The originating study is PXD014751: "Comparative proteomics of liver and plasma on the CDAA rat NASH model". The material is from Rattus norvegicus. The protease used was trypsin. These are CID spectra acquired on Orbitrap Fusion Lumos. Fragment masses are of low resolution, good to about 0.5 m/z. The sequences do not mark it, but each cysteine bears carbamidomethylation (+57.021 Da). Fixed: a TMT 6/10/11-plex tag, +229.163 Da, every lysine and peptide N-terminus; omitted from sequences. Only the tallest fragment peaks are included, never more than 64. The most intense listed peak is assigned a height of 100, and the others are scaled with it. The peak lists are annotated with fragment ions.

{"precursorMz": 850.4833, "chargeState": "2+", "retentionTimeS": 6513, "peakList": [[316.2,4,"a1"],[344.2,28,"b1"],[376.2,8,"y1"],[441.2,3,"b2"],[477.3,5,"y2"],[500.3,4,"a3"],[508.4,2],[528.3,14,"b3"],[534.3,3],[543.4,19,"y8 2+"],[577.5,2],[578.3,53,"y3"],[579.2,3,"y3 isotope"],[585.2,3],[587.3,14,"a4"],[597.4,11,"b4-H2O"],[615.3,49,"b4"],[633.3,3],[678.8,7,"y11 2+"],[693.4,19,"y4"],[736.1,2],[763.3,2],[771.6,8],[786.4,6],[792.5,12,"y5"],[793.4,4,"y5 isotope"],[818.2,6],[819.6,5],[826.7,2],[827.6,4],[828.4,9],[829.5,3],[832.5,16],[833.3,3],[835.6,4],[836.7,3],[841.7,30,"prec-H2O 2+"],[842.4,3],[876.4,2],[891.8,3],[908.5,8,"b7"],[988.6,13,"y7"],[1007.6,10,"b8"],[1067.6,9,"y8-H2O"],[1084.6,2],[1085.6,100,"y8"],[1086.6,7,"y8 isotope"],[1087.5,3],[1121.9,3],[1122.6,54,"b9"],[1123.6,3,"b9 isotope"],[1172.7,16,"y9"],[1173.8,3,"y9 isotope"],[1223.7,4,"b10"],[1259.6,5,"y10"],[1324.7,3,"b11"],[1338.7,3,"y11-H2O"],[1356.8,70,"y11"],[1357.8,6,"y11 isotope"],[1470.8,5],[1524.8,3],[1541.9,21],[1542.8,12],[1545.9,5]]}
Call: NPSSPPVVDTTK 99%
Modifications: only the fixed ones; Elemental formula: C69[13C]8H128N16[15N]2O24; Calculated mass: 1698.9558 Da; Backbone bonds with an ion: 10 of 11; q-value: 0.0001; Protein match: Liver carboxylesterase 1F (Ces1f, Q64573); Position in protein: 19-30; Observed mass: 1698.952 Da; Residues the ladder does not order: P6-V7